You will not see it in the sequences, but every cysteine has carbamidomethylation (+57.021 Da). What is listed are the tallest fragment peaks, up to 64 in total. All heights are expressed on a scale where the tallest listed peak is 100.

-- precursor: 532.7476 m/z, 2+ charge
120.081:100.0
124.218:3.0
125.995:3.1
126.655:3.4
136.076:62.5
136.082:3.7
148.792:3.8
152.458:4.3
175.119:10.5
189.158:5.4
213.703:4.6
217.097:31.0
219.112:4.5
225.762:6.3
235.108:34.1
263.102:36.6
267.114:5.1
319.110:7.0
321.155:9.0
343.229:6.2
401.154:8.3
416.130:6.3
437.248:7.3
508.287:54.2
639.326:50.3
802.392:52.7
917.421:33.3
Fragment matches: y1 175.12; y3 437.25; y4 508.29; y5 639.33; y6 802.39; y7 917.42; b2 263.10; y2-NH3 321.16; a2 235.11; imm F 120.08; imm Y 136.08
Call: FDYMAVYR - 0.99
Modifications: none
Monoisotopic mass: 1063.4797 Da
Bonds covered: 6 of 7
Species: Homo sapiens
Neutral mass: 1063.481 Da
Order not shown by the fragments: V6-Y7

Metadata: Sample species: Homo sapiens. MS2 fragmentation method: HCD.